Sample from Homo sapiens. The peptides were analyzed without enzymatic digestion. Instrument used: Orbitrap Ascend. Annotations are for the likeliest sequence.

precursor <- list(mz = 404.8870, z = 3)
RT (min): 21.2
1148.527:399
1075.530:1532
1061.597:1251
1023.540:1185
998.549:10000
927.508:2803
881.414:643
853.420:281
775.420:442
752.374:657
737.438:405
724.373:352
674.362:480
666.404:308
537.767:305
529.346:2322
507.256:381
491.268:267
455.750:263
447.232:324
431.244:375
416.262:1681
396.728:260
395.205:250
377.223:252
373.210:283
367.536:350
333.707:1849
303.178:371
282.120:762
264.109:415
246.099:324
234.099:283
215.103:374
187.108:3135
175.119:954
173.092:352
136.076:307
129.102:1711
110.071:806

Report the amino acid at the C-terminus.
Arginine, R.

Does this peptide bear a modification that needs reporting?
Negative.

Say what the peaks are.
175.119 -> y1+, 187.108 -> a2+, 215.103 -> b2+, 303.178 -> y2+, 447.232 -> y4+, 455.750 -> y9-NH3++, 491.268 -> y10-NH3++, 674.362 -> y7+, 927.508 -> y9+, 998.549 -> y10+

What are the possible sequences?
1. DVAPRGVASGQR: very high, 99%

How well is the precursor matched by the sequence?
Error in ppm: +1.7 (calculated m/z 404.8863).